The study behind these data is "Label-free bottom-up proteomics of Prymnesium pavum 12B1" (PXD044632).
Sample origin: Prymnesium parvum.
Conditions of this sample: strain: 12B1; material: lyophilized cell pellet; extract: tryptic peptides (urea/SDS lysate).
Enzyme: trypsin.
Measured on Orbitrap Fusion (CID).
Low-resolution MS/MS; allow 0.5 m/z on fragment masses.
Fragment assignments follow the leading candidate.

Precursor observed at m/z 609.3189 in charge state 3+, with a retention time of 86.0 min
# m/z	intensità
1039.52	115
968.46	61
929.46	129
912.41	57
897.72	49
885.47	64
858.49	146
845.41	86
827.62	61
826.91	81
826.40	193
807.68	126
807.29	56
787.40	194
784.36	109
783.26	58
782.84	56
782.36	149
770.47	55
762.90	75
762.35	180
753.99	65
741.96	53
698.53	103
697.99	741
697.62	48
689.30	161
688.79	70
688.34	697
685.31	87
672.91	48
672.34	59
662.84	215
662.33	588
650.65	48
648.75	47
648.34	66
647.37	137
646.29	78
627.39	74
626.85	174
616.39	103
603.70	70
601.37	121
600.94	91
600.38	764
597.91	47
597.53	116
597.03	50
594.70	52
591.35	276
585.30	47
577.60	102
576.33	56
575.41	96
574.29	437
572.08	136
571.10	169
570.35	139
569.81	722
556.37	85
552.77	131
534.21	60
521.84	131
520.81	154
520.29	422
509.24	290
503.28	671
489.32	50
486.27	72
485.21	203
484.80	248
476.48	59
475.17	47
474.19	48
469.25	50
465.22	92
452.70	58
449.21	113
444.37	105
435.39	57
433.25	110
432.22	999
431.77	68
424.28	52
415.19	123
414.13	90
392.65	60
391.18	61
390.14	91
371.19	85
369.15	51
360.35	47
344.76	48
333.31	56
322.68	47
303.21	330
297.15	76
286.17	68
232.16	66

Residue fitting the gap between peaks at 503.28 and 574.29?
The residue mass of alanine (A) is 71.04, which matches the gap of 71.01.

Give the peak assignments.
y2-NH3 286.17; y2 303.21; b4 or y3-H2O 414.13; y3-NH3 415.19; y3 432.22; y3 iso1 433.25; b8^2 449.21; y9^2 465.22; b9^2 484.80; y4 503.28; b10^2 520.29; b11^2 569.81; y5 574.29; y5 iso1 575.41; b12^2 626.85; b13^2 662.33; y6 688.34; b14^2 697.99; b15^2 762.35; b7 784.36; y7 787.40; b16^2 826.40; y8 858.49; y9 929.46; b9 968.46; b10 1039.52

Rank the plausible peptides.
  ARADEQLLAAVNAAEQR (confidence 99%)

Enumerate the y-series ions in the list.
y2, y3, y4, y5, y6, y7, y8 and y9.

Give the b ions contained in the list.
b7, b8, b9, b10, b11, b12, b13, b14, b15 and b16.

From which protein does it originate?
Uncharacterized protein (AB1Y20_007492, A0AB34IVK8), residues 356 to 372.

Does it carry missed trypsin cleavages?
1 in total, after R2.